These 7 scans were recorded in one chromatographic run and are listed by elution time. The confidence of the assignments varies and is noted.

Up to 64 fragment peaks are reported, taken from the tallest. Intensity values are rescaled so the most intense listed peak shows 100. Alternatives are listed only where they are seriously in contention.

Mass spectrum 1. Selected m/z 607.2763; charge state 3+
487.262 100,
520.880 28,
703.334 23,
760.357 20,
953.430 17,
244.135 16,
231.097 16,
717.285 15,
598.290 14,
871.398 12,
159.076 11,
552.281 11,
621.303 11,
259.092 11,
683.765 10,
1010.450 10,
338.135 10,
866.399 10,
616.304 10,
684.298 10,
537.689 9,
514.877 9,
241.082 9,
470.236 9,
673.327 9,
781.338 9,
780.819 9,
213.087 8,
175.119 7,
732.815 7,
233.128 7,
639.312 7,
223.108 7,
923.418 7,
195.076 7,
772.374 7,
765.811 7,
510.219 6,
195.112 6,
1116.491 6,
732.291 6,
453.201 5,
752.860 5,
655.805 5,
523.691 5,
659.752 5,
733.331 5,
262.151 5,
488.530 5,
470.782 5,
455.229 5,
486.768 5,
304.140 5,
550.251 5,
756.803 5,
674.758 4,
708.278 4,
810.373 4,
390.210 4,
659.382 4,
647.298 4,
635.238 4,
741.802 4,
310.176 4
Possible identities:
1. [+57.0215]-EEPPPPYSYSEPQSR (tentative)
2. EE[+57.0215]PPPPYSYSEPQSR (doubtful)
3. E[+57.0215]EPPPPYSYSEPQSR (doubtful)
Fragment matches under the best match:
487.262 100 y4+,
520.880 28 none,
703.334 23 y6+,
760.357 20 none,
953.430 17 y8+,
244.135 16 y4++,
231.097 16 none,
717.285 15 none,
598.290 14 y5-H2O+,
871.398 12 none,
159.076 11 a1+,
552.281 11 internal PPPPY,
621.303 11 none,
259.092 11 none,
683.765 10 none,
1010.450 10 none,
338.135 10 internal SYS,
866.399 10 y7+,
616.304 10 y5+,
684.298 10 none,
537.689 9 none,
514.877 9 none,
241.082 9 none,
470.236 9 y4-NH3+,
673.327 9 none,
781.338 9 none,
780.819 9 none,
213.087 8 none,
175.119 7 y1+,
732.815 7 none,
233.128 7 none,
639.312 7 internal PPPPYS,
223.108 7 none,
923.418 7 none,
195.076 7 none,
772.374 7 none,
765.811 7 none,
510.219 6 b4+,
195.112 6 internal PP,
1116.491 6 y9+,
732.291 6 none,
453.201 5 none,
752.860 5 y13++,
655.805 5 y11++,
523.691 5 none,
659.752 5 none,
733.331 5 none,
262.151 5 y2+,
488.530 5 none,
470.782 5 none,
455.229 5 internal PPPY,
486.768 5 none,
304.140 5 none,
550.251 5 none,
756.803 5 none,
674.758 4 none,
708.278 4 none,
810.373 4 none,
390.210 4 y3+,
659.382 4 none,
647.298 4 none,
635.238 4 none,
741.802 4 none,
310.176 4 none

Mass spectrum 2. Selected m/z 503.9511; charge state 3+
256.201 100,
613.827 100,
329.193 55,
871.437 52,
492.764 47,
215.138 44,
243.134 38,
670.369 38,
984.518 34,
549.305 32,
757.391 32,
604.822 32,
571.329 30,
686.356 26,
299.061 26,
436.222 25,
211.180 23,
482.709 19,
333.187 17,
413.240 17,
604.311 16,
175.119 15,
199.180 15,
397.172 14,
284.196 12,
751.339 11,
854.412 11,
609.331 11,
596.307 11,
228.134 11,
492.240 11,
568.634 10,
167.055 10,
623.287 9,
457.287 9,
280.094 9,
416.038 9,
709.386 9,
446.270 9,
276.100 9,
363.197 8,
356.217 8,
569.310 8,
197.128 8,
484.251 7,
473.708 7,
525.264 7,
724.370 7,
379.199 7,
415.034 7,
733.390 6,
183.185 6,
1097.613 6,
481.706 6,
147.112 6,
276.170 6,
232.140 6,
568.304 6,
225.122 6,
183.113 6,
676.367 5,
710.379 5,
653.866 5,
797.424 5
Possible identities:
1. [+57.0215]-LIEILNADNKPGR (fairly confident)
PTMs: carbamidomethylation on the N-terminus | Calculated mass: 1508.8311 Da | Matched intensity: 69%
Fragment matches:
256.201 100 a2+,
613.827 100 y11++,
329.193 55 y3+,
871.437 52 y8+,
492.764 47 y9++,
215.138 44 internal IE-CO,
243.134 38 internal IE,
670.369 38 y12++,
984.518 34 y9+,
549.305 32 y10++,
757.391 32 y7+,
604.822 32 y11-H2O++,
571.329 30 y5+,
686.356 26 y6+,
299.061 26 none,
436.222 25 y8++,
211.180 23 none,
482.709 19 none,
333.187 17 none,
413.240 17 b3+,
604.311 16 none,
175.119 15 y1+,
199.180 15 none,
397.172 14 none,
284.196 12 b2+,
751.339 11 none,
854.412 11 y8-NH3+,
609.331 11 none,
596.307 11 none,
228.134 11 internal LN,
492.240 11 none,
568.634 10 none,
167.055 10 none,
623.287 9 none,
457.287 9 y4+,
280.094 9 none,
416.038 9 none,
709.386 9 none,
446.270 9 none,
276.100 9 none,
363.197 8 none,
356.217 8 internal IEI,
569.310 8 none,
197.128 8 none,
484.251 7 y9-NH3++,
473.708 7 none,
525.264 7 none,
724.370 7 none,
379.199 7 y7++,
415.034 7 none,
733.390 6 none,
183.185 6 none,
1097.613 6 y10+,
481.706 6 none,
147.112 6 none,
276.170 6 none,
232.140 6 y2+,
568.304 6 none,
225.122 6 internal IE-H2O,
183.113 6 none,
676.367 5 none,
710.379 5 none,
653.866 5 none,
797.424 5 none

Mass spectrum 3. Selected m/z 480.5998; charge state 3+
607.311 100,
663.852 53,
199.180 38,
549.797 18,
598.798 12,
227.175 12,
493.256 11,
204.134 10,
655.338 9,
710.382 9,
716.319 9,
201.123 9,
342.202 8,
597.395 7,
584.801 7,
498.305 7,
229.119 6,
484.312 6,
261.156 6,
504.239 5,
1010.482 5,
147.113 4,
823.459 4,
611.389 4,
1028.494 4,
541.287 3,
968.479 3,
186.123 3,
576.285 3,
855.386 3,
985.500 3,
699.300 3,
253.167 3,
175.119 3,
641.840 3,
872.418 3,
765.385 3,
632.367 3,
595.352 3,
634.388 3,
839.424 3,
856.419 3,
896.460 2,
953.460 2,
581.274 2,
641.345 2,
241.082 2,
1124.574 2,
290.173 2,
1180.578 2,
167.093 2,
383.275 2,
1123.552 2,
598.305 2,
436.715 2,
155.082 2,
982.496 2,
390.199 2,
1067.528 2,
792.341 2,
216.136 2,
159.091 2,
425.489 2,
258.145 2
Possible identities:
1. ILDLLRPDE[+57.0215]NGK (leaning)
Fragment matches:
607.311 100 y10++,
663.852 53 y11++,
199.180 38 a2+,
549.797 18 y9++,
598.798 12 y10-NH3++,
227.175 12 b2+,
493.256 11 y8++,
204.134 10 y2+,
655.338 9 y11-NH3++,
710.382 9 none,
716.319 9 y6+,
201.123 9 internal LD-CO,
342.202 8 b3+,
597.395 7 none,
584.801 7 none,
498.305 7 internal DLLR,
229.119 6 internal LD,
484.312 6 none,
261.156 6 none,
504.239 5 y4+,
1010.482 5 none,
147.113 4 y1+,
823.459 4 none,
611.389 4 none,
1028.494 4 none,
541.287 3 y9-NH3++,
968.479 3 y8-NH3+,
186.123 3 y2-H2O+,
576.285 3 none,
855.386 3 y7-NH3+,
985.500 3 y8+,
699.300 3 y6-NH3+,
253.167 3 none,
175.119 3 none,
641.840 3 none,
872.418 3 y7+,
765.385 3 none,
632.367 3 none,
595.352 3 none,
634.388 3 none,
839.424 3 none,
856.419 3 none,
896.460 2 none,
953.460 2 none,
581.274 2 none,
641.345 2 none,
241.082 2 none,
1124.574 2 none,
290.173 2 none,
1180.578 2 none,
167.093 2 none,
383.275 2 internal LLR,
1123.552 2 none,
598.305 2 y10-H2O++,
436.715 2 y7++,
155.082 2 none,
982.496 2 none,
390.199 2 none,
1067.528 2 none,
792.341 2 none,
216.136 2 none,
159.091 2 none,
425.489 2 none,
258.145 2 none

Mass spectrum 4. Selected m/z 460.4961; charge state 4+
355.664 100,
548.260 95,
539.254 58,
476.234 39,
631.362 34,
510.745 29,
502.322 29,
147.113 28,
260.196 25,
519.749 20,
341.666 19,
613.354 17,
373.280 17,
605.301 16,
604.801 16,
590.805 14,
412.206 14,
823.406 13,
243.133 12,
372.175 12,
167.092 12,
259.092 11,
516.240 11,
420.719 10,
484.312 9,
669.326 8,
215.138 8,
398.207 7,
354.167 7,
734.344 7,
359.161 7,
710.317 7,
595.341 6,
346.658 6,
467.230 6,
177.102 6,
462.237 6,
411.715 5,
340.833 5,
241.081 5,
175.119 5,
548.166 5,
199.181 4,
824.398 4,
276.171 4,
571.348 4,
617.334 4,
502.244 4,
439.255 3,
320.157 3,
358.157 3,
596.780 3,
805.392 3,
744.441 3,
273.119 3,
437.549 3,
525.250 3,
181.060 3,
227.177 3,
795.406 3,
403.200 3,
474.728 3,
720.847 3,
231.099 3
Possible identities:
1. ERTEH[+57.0215]IQSGLEELIK (leaning)
2. [+57.0215]-ERTEHIQSGLEELIK (doubtful)
Fragment matches under the best match:
355.664 100 b5++,
548.260 95 b9++,
539.254 58 b9-H2O++,
476.234 39 b7++,
631.362 34 y5+,
510.745 29 b8-H2O++,
502.322 29 y4+,
147.113 28 y1+,
260.196 25 y2+,
519.749 20 b8++,
341.666 19 none,
613.354 17 y5-H2O+,
373.280 17 y3+,
605.301 16 b10++ isotope,
604.801 16 b10++,
590.805 14 none,
412.206 14 b6++,
823.406 13 b6+,
243.133 12 internal LE,
372.175 12 internal LEE,
167.092 12 none,
259.092 11 internal EE,
516.240 11 b4+,
420.719 10 none,
484.312 9 y4-H2O+,
669.326 8 b11++,
215.138 8 internal LE-CO,
398.207 7 none,
354.167 7 internal LEE-H2O,
734.344 7 none,
359.161 7 none,
710.317 7 b5+,
595.341 6 none,
346.658 6 b5-H2O++,
467.230 6 b7-H2O++,
177.102 6 none,
462.237 6 none,
411.715 5 none,
340.833 5 none,
241.081 5 internal EE-H2O,
175.119 5 none,
548.166 5 none,
199.181 4 internal LI-CO,
824.398 4 none,
276.171 4 none,
571.348 4 none,
617.334 4 none,
502.244 4 none,
439.255 3 none,
320.157 3 none,
358.157 3 none,
596.780 3 none,
805.392 3 b6-H2O+,
744.441 3 y6+,
273.119 3 internal QSG,
437.549 3 none,
525.250 3 none,
181.060 3 none,
227.177 3 internal LI,
795.406 3 a6+,
403.200 3 b6-H2O++,
474.728 3 none,
720.847 3 none,
231.099 3 internal TE

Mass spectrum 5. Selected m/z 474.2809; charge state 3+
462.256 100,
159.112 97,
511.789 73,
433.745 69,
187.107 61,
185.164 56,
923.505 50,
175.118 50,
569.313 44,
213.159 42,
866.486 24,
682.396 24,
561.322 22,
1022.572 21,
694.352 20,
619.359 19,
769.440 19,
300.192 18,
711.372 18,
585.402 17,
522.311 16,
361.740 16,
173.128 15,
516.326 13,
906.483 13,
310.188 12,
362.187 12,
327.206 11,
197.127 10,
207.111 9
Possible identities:
1. SVIVVGPSLSLH[+57.0215]R (leaning)
Fragment matches:
462.256 100 y8++,
159.112 97 a2+,
511.789 73 y9++,
433.745 69 y7++,
187.107 61 b2+,
185.164 56 internal VI-CO,
923.505 50 y8+,
175.118 50 y1+,
569.313 44 y4+,
213.159 42 internal VI,
866.486 24 y7+,
682.396 24 y5+,
561.322 22 y10++,
1022.572 21 y9+,
694.352 20 none,
619.359 19 none,
769.440 19 none,
300.192 18 b3+,
711.372 18 none,
585.402 17 none,
522.311 16 none,
361.740 16 none,
173.128 15 none,
516.326 13 none,
906.483 13 y8-NH3+,
310.188 12 none,
362.187 12 none,
327.206 11 none,
197.127 10 none,
207.111 9 none

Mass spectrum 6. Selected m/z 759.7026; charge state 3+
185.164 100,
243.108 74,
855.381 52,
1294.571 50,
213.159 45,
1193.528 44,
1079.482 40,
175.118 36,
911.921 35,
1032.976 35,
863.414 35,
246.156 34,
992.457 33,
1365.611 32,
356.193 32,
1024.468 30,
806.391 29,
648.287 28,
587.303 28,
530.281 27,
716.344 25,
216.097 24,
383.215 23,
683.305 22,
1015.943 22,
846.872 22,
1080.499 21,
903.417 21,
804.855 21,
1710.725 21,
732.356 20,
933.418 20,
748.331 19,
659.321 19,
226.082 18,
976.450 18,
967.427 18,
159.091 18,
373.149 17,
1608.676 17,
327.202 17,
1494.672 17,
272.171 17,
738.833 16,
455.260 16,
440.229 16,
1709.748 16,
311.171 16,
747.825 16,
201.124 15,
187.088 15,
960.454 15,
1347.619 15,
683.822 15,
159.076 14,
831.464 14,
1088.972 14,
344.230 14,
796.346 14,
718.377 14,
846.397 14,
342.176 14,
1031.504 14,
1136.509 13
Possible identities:
1. IVNQLTNEATNSEFEFH[+57.0215]AR (doubtful)
2. IVNQLTNEATNSEFE[+57.0215]FHAR (doubtful)
3. IVNQLTNEATNSE[+57.0215]FEFHAR (doubtful)
Fragment matches under the best match:
185.164 100 a2+,
243.108 74 internal NQ,
855.381 52 y14++,
1294.571 50 y10+,
213.159 45 b2+,
1193.528 44 y9+,
1079.482 40 y8+,
175.118 36 y1+,
911.921 35 y15++,
1032.976 35 y17++,
863.414 35 y6+,
246.156 34 y2+,
992.457 33 y7+,
1365.611 32 y11+,
356.193 32 internal NQL,
1024.468 30 y17-NH3++,
806.391 29 none,
648.287 28 none,
587.303 28 y4+,
530.281 27 none,
716.344 25 y5+,
216.097 24 internal TN,
383.215 23 none,
683.305 22 y11++,
1015.943 22 none,
846.872 22 y14-NH3++,
1080.499 21 none,
903.417 21 y15-NH3++,
804.855 21 y13++,
1710.725 21 none,
732.356 20 none,
933.418 20 none,
748.331 19 y12++ isotope,
659.321 19 none,
226.082 18 none,
976.450 18 none,
967.427 18 y16-NH3++,
159.091 18 none,
373.149 17 none,
1608.676 17 none,
327.202 17 b3+,
1494.672 17 y12+,
272.171 17 none,
738.833 16 y12-H2O++,
455.260 16 b4+,
440.229 16 y3+,
1709.748 16 y14+,
311.171 16 none,
747.825 16 y12++,
201.124 15 none,
187.088 15 none,
960.454 15 none,
1347.619 15 y11-H2O+,
683.822 15 none,
159.076 14 none,
831.464 14 none,
1088.972 14 none,
344.230 14 none,
796.346 14 y13-NH3++,
718.377 14 none,
846.397 14 y6-NH3+,
342.176 14 internal VNQ,
1031.504 14 none,
1136.509 13 none

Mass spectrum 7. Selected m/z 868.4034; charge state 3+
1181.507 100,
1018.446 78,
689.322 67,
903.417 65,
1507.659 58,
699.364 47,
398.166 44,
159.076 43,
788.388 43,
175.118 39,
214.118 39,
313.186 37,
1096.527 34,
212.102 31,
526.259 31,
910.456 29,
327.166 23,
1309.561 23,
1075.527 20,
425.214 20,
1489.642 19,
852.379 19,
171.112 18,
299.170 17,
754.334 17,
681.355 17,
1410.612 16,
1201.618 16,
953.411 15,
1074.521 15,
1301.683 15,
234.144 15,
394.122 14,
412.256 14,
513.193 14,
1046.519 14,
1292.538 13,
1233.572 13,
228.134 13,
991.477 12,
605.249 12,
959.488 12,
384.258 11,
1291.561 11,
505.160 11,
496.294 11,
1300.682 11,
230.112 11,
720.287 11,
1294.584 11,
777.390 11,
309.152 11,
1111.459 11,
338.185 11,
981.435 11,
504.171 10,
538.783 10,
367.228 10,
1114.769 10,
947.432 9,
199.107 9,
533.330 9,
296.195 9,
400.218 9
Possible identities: no reliable match

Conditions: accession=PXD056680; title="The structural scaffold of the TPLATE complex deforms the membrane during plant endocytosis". Organism(s): Arabidopsis thaliana. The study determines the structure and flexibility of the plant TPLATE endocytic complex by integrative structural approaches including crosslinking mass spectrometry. For digestion, trypsin was used.